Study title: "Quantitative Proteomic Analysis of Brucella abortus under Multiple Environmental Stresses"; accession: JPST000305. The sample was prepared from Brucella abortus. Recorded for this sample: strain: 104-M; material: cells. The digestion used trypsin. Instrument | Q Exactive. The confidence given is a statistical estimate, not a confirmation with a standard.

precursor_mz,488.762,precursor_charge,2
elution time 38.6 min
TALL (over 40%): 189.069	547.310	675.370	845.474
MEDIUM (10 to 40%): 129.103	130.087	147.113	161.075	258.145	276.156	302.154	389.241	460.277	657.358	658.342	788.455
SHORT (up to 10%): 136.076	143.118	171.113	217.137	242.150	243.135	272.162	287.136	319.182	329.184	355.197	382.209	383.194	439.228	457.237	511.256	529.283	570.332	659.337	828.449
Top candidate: MGLQSALEK
Estimated probability: 0.99
Chemical formula: C41H73N11O14S
Calculated monoisotopic mass: 975.5059 Da
Precursor neutral mass: 975.509 Da
Fragment assignments:
| m/z | ion |
|---|---|
| 129.103 | y1-H2O |
| 130.087 | y1-NH3 |
| 143.118 | internal GL-CO |
| 147.113 | y1 |
| 161.075 | a2 |
| 171.113 | internal GL |
| 189.069 | b2 |
| 242.150 | internal LQ |
| 243.135 | internal LE |
| 258.145 | y2-H2O |
| 272.162 | internal SAL |
| 276.156 | y2 |
| 287.136 | internal QSA |
| 302.154 | b3 |
| 329.184 | y6-H2O++ |
| 389.241 | y3 |
| 460.277 | y4 |
| 547.310 | y5 |
| 657.358 | y6-H2O |
| 658.342 | y6-NH3 |
| 675.370 | y6 |
| 788.455 | y7 |
| 828.449 | y8-NH3 |
| 845.474 | y8 |